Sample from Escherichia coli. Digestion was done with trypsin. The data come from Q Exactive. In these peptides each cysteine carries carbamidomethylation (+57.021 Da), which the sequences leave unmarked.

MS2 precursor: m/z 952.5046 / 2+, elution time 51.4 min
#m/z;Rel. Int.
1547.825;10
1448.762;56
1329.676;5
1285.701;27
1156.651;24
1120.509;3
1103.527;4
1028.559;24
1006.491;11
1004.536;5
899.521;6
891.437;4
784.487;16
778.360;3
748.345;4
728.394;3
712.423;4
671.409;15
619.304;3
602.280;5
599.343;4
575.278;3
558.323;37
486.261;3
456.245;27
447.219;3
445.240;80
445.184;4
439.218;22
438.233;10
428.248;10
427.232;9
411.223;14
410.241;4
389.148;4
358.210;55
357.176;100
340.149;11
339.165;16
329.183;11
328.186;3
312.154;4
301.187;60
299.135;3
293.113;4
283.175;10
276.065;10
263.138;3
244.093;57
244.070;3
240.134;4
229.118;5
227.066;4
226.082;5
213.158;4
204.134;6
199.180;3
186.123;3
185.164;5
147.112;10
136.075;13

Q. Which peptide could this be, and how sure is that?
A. QDLVYEKEDLLISGPGK, 99%

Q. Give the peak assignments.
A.
136.075: imm(Y)
147.112: y1+
185.164: internal LV-CO
186.123: y2-H2O+
204.134: y2+
213.158: internal LV
226.082: b2-H2O+
227.066: b2-NH3+
229.118: internal DL
244.093: b2+
263.138: internal VY
283.175: y3-H2O+
293.113: internal YE
299.135: internal SGPG
301.187: y3+
328.186: internal DLV
329.183: a3+
339.165: b3-H2O+
340.149: b3-NH3+
357.176: b3+
358.210: y4+
427.232: y5-H2O+
428.248: a4+
438.233: b4-H2O+
439.218: b4-NH3+
445.240: y5+
456.245: b4+
558.323: y6+
602.280: b5-NH3+
619.304: b5+
671.409: y7+
748.345: b6+
784.487: y8+
899.521: y9+
1028.559: y10+
1120.509: b9+
1156.651: y11+
1285.701: y12+
1448.762: y13+
1547.825: y14+